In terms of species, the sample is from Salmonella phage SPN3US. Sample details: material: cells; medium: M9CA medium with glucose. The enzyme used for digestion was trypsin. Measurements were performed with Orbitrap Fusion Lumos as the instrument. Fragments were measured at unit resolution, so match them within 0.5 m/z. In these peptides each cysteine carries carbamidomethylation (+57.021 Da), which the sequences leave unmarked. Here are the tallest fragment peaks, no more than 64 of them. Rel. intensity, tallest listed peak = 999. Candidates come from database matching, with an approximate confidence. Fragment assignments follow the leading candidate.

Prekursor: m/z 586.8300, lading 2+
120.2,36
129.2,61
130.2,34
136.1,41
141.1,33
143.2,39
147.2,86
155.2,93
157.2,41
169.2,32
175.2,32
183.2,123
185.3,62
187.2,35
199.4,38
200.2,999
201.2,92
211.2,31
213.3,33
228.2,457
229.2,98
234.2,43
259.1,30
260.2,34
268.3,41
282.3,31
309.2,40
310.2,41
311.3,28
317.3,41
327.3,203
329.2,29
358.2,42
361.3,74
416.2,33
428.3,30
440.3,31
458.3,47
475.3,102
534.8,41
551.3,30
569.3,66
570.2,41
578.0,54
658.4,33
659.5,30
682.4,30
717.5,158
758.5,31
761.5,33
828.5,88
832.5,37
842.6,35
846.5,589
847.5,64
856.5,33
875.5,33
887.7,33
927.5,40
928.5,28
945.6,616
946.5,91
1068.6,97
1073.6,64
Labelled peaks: 147.2: y1 +K, 260.2: y2 +L, 361.3: y3 +T, 475.3: y4 +N, 717.5: y6 +EL, 846.5: y7 +E, 945.6: y8 +V, 228.2: b2 +NL, 327.3: b3 +V, 129.2: y1-H2O, 458.3: y4-NH3, 828.5: y7-H2O, 927.5: y8-H2O, 211.2: b2-NH3, 309.2: b3-H2O, 310.2: b3-NH3, 200.2: a2, 428.3: a4, 847.5: y7 13C, 946.5: y8 13C
Ranked matches: {"NLVEELNTLK": "firm"}
Precursor error: +0.5 ppm; Intensity explained: 66%; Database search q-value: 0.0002; Protein: Putative virion structural protein 1 (SPN3US_0045, G5DED8); Position in protein: 361-370; Protein's organism: Salmonella phage; Measured neutral mass: 1171.645 Da